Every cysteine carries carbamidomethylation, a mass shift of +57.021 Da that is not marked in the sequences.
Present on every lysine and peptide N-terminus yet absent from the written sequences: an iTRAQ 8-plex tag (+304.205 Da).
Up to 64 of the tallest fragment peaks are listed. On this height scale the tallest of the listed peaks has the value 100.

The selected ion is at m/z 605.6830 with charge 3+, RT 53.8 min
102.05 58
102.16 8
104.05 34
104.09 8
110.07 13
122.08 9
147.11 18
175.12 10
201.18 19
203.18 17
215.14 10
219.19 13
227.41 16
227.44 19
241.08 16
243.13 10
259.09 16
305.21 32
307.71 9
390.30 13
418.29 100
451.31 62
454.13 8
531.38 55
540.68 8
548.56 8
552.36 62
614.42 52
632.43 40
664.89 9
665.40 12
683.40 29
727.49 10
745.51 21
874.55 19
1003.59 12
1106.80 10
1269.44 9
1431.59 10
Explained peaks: 451.31 y1 +K, 552.36 y2 +T, 683.40 y3 +M, 418.29 b1 +L, 531.38 b2 +I, 632.43 b3 +T, 745.51 b4 +L, 874.55 b5 +E, 1003.59 b6 +E, 665.40 y3-H2O, 614.42 b3-H2O, 727.49 b4-H2O, 390.30 a1, 241.08 internal EE-H2O, 243.13 internal LE, 259.09 internal EE, 102.05 immonium E, 104.05 immonium M, 305.21 whole tag
Likeliest peptide: LITLEEEMTK (99%)
Modified residues: only the fixed ones; Monoisotopic mass: 1814.0321 Da; Error: -2.7 ppm; Share of listed intensity explained: 74%; Cleavages seen: 9 of 9; Neutral mass: 1814.027 Da; Order taken from the database: none

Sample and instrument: The sample material stems from Capra hircus. Recorded for this sample: strain: Anhui white goat; material: ovary; itraq mix: prepubertal and pubertal ovaries. Enzyme used for proteolysis: trypsin. MS used: Q Exactive HF.